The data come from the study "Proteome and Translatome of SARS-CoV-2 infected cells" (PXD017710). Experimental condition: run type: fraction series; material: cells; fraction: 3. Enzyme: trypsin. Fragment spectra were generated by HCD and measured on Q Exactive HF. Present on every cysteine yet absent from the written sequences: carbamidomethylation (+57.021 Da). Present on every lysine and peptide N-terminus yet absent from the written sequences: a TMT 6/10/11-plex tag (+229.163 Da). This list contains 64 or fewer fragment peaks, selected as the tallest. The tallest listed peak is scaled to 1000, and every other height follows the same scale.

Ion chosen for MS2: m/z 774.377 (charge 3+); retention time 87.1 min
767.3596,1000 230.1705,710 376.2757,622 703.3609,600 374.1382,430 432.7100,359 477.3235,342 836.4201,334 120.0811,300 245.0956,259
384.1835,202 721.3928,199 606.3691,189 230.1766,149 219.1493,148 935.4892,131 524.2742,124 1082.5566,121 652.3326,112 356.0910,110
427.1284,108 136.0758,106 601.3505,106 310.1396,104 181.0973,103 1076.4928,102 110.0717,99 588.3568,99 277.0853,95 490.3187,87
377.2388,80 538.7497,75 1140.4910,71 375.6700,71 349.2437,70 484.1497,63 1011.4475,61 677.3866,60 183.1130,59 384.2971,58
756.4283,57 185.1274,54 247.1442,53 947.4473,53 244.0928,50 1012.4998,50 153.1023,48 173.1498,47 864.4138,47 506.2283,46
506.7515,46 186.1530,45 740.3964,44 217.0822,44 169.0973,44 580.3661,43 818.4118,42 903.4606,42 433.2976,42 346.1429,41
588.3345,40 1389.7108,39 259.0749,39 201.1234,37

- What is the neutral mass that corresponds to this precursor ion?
  The neutral mass is 2320.109 Da, from (m/z − 1.00728) × 3.

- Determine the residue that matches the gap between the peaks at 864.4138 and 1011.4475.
  Between the peaks lies a gap of 147.0337, matching methionine (M) with oxidation, for which the residue mass is 147.0354.

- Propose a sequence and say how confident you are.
  - FM[Oxidation]QDPM[Oxidation]EVFVDDETK, probability 99%

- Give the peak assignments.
  767.3596	b4
230.1705	tag ion
376.2757	y1
703.3609	b4-CH4SO
374.1382	internal-PM[Oxidation]E
477.3235	y2
836.4201	y5
120.0811	immonium F
245.0956	internal-PM[Oxidation]
721.3928	y4
606.3691	y3
219.1493	internal-VF-CO
935.4892	y6
524.2742	b2
1082.5566	y7
652.3326	b3
1076.4928	b7-CH4SO
588.3568	y3-H2O
277.0853	internal-M[Oxidation]E
377.2388	b1
1140.4910	b7
349.2437	a1
1011.4475	b6
247.1442	internal-VF
947.4473	b6-CH4SO
244.0928	internal-QD
864.4138	b5
818.4118	y5-H2O
588.3345	b3-CH4SO
259.0749	internal-M[Oxidation]E-H2O

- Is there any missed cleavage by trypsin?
  Missed sites: 0.